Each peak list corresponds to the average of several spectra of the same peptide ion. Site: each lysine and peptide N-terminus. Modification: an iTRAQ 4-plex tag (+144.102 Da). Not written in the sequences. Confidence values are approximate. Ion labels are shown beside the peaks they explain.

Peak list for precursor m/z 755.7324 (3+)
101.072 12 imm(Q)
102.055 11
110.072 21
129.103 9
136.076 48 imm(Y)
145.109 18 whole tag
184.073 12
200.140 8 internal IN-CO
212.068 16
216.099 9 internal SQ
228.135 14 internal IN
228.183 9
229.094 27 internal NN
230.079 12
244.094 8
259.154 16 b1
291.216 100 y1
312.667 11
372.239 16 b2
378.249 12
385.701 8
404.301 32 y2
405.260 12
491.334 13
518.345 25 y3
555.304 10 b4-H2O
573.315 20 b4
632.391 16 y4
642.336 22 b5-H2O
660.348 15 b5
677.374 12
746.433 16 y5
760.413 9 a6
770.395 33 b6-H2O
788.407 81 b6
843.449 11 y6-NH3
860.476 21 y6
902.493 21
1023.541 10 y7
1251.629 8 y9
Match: NINSSQIINNYNNNNIK (prob. 99%)
Modifications: only the fixed ones; Calculated mass: 2264.1753 Da; Stretches of unproven order: N3-S4

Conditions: The sample analysed here came from Plasmodium falciparum. Fragmentation technique: HCD.